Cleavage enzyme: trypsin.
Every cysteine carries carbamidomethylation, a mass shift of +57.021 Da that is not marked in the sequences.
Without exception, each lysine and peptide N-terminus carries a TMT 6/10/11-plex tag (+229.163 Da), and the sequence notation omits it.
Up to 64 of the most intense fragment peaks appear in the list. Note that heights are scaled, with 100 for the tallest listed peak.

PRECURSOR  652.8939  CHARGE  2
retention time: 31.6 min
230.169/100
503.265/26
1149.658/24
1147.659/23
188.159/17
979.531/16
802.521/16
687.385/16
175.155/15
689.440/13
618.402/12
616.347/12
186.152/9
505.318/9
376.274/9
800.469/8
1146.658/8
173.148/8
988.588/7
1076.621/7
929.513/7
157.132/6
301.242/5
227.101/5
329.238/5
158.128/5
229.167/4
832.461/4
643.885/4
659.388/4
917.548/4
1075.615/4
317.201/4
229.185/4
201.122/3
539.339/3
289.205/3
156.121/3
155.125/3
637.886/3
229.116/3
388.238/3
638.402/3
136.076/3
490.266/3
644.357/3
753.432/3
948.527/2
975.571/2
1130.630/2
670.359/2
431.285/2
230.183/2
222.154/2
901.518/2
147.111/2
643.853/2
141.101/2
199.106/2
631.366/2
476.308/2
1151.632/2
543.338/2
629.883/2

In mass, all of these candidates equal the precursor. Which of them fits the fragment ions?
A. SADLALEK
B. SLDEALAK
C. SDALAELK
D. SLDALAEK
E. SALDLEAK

Option A, SADLALEK. b and y ions matched in the spectrum: 14 for A, 4 for B, 10 for C, 8 for D and 8 for E.

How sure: confident
Explained peaks: 376.274 -> y1 | 505.318 -> y2 | 618.402 -> y3 | 689.440 -> y4 | 802.521 -> y5 | 917.548 -> y6 | 988.588 -> y7 | 317.201 -> b1 | 388.238 -> b2 | 503.265 -> b3 | 616.347 -> b4 | 687.385 -> b5 | 800.469 -> b6 | 929.513 -> b7 | 289.205 -> a1 | 659.388 -> a5 | 901.518 -> a7 | 643.885 -> precursor-H2O^2 | 230.169 -> whole tag